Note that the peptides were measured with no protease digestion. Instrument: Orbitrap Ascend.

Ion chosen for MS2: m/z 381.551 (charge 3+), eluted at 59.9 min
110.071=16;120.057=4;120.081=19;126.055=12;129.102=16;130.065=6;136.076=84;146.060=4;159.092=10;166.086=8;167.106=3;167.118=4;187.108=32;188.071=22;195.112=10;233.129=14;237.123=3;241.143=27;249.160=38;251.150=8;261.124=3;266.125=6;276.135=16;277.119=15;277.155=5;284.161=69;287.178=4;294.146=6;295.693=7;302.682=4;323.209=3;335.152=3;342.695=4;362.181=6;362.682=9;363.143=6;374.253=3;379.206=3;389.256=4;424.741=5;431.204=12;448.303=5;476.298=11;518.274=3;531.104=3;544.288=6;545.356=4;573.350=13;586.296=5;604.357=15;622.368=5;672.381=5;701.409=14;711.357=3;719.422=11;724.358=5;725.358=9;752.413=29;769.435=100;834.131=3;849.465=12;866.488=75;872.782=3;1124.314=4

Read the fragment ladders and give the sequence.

With a charge of 3+, the precursor at m/z 381.551 amounts to 1141.631 Da as a neutral molecule.

In the y series, reading runs from the C-terminus and begins at water plus a proton (19.018):
y1 166.086: +147.068 = F
y2 294.146: +128.060 = Q
y3 431.204: +137.058 = H
y4 544.288: +113.084 = L/I
y5 672.381: +128.093 = K
y6 769.435: +97.054 = P
y7 866.488: +97.053 = P
From: last y ion; to: whole peptide (MH+); difference: 276.15 = maybe L/I + Y; order not shown

The steps fix [gap 276.15]PPKLHQF, where a mass stands for residues that they leave open. I and L are not distinguished.

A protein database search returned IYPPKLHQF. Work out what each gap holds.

276.15: IY, 276.147 by calculation
Total: 1141.628 Da calculated, 1141.631 Da from the precursor.

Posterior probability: 0.99
Interpreted peaks: 110.071 imm H, 120.081 imm F, 136.076 imm Y, 166.086 y1, 167.118 internal PP-28, 195.112 internal PP, 233.129 internal YP-28, 249.160 a2, 251.150 internal LH, 261.124 internal YP, 266.125 internal HQ, 276.135 y2-18, 277.119 y2-17, 277.155 b2, 294.146 y2, 323.209 internal PPK, 379.206 internal LHQ, 431.204 y3, 476.298 internal PKLH, 544.288 y4, 573.350 internal PPKLH, 604.357 internal PKLHQ, 672.381 y5, 701.409 internal PPKLHQ, 752.413 y6-17, 769.435 y6, 849.465 y7-17, 866.488 y7